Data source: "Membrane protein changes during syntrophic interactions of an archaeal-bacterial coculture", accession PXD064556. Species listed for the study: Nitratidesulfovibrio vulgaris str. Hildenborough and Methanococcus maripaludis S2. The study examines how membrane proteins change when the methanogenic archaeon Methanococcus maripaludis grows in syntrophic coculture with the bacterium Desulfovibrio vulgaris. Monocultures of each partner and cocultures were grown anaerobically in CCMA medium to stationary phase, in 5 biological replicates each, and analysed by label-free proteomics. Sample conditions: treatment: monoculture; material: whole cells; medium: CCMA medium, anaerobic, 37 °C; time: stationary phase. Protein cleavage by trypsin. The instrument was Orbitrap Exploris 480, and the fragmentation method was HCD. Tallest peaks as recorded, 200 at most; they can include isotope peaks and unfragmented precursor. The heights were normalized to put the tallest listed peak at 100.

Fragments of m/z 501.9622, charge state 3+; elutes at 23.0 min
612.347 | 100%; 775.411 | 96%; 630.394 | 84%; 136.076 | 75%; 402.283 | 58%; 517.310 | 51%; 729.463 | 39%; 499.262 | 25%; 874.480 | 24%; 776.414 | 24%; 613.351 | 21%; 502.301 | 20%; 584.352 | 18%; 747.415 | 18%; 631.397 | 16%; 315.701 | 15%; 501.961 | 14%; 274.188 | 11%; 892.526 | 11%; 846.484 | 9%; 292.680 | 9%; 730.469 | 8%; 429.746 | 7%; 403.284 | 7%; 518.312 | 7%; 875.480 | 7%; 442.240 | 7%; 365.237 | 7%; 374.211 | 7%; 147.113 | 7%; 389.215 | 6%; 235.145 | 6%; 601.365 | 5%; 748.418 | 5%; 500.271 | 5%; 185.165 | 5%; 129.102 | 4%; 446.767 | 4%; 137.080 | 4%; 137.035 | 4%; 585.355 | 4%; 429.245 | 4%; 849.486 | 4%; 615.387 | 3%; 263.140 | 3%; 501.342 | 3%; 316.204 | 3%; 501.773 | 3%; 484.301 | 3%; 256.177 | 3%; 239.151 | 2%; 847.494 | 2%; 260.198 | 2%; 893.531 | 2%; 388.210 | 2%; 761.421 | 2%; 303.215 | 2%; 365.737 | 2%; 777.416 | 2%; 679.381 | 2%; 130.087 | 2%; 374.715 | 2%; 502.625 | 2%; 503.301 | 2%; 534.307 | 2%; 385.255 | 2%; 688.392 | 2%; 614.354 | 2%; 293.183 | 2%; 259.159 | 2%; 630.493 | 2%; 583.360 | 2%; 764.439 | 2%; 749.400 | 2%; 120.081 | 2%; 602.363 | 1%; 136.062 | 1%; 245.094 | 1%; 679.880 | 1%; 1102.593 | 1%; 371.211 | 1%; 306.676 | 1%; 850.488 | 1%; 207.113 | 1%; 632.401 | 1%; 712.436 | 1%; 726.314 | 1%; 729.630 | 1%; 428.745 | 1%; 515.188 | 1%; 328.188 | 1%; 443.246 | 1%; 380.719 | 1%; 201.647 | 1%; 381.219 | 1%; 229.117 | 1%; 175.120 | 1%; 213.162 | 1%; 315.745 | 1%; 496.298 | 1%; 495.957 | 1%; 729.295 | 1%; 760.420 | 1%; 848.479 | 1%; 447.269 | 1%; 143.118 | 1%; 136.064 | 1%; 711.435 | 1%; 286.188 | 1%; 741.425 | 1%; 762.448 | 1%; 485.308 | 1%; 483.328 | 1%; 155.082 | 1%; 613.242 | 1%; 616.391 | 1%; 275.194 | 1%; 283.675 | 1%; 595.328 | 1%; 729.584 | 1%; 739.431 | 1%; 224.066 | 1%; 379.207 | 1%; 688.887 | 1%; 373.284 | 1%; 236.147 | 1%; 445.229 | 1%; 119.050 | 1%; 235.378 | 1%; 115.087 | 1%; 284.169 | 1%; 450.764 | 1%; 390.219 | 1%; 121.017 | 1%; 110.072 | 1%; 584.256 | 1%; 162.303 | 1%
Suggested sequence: VRADGLYVLDVRK (confidence 0.99)
Chemical formula: C67H114N20O19
Monoisotopic mass: 1502.8569 Da
Error: +5.2 ppm
Backbone bonds with an ion: 10 of 12
Protein: Small ribosomal subunit protein uS2 (rps2, Q6LZG2)
Position in protein: 36-48
Stretches of unproven order: V1-R2, A3-D4
Fragment ions: [(120.081, "b2-NH3++"), (129.102, "y1-H2O"), (130.087, "y1-NH3"), (136.076, "immonium Y"), (137.080, "immonium Y isotope"), (147.113, "y1"), (185.165, "internal VL-CO"), (201.647, "y3++"), (213.162, "internal VL"), (229.117, "internal LD"), (235.145, "internal YV-CO"), (236.147, "internal YV-CO isotope"), (239.151, "b2-NH3"), (256.177, "b2"), (259.159, "y4++"), (263.140, "internal YV"), (286.188, "y2-NH3"), (303.215, "y2"), (306.676, "b6++"), (315.701, "y5++"), (316.204, "y5++ isotope"), (328.188, "internal VLD"), (365.237, "y6++"), (365.737, "y6++ isotope"), (379.207, "b7-H2O++"), (385.255, "y3-NH3"), (388.210, "b7++"), (402.283, "y3"), (403.284, "y3 isotope"), (442.240, "b4"), (443.246, "b4 isotope"), (446.767, "y7++"), (447.269, "y7++ isotope"), (495.957, "p-H2O+++"), (499.262, "b5"), (501.961, "p+++"), (517.310, "y4"), (518.312, "y4 isotope"), (584.352, "a6"), (585.355, "a6 isotope"), (612.347, "b6"), (613.351, "b6 isotope"), (614.354, "b6 2nd isotope"), (630.394, "y5"), (631.397, "y5 isotope"), (632.401, "y5 2nd isotope"), (679.381, "b12++"), (679.880, "b12++ isotope"), (712.436, "y6-NH3"), (729.463, "y6"), (730.469, "y6 isotope"), (747.415, "a7"), (748.418, "a7 isotope"), (775.411, "b7"), (776.414, "b7 isotope"), (777.416, "b7 2nd isotope"), (846.484, "a8"), (847.494, "a8 isotope"), (874.480, "b8"), (875.480, "b8 isotope"), (892.526, "y7"), (893.531, "y7 isotope"), (1102.593, "b10")]